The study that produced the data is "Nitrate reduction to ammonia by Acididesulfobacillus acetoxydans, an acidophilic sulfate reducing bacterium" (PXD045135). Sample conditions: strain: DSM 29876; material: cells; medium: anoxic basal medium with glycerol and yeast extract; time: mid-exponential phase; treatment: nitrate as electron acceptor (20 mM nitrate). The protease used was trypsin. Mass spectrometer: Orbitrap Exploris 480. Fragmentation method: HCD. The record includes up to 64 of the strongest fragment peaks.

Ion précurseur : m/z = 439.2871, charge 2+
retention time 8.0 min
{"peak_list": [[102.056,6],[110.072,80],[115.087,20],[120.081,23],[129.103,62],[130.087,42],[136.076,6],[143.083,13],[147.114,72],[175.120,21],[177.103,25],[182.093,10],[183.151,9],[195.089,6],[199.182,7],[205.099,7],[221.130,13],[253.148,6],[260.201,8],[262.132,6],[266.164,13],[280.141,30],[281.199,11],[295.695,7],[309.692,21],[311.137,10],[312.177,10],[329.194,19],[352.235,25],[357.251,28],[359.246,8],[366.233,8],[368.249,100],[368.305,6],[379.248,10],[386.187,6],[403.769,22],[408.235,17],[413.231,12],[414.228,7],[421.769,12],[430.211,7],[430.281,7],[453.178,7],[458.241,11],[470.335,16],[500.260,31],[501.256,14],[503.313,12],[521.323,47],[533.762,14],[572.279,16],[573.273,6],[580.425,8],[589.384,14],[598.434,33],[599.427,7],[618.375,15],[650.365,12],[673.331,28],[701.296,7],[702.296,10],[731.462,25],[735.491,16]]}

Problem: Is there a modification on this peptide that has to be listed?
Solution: No, there is none to report.

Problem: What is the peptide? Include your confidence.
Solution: AAHKLPIK (99%)

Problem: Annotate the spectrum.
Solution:
immonium H	110.072
a(2)	115.087
y(1)-H2O	129.103
y(1)-NH3	130.087
b(2)	143.083
y(1)	147.114
y(2)	260.201
b(3)-H2O	262.132
internal-HK	266.164
b(3)	280.141
b(6)++	309.692
y(3)	357.251
b(7)++	366.233
y(6)++	368.249
internal-HKL	379.248
y(7)++	403.769
b(4)	408.235
parent-H2O++	430.281
y(4)	470.335
b(5)-H2O	503.313
b(5)	521.323
y(5)	598.434
b(6)	618.375
b(7)	731.462
y(6)	735.491

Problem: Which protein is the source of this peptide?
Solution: Large ribosomal subunit protein uL16 (rplP, A0A8S0W1Z0), residues 121 to 128.

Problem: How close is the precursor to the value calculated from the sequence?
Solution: Theoretical m/z 439.2845; mass error +5.8 ppm.

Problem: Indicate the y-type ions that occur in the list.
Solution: y1, y2, y3, y4, y5, y6 and y7.

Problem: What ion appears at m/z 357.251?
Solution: m/z 357.251 is due to y(3), that is, the last 3 residues (PIK), charge 1+.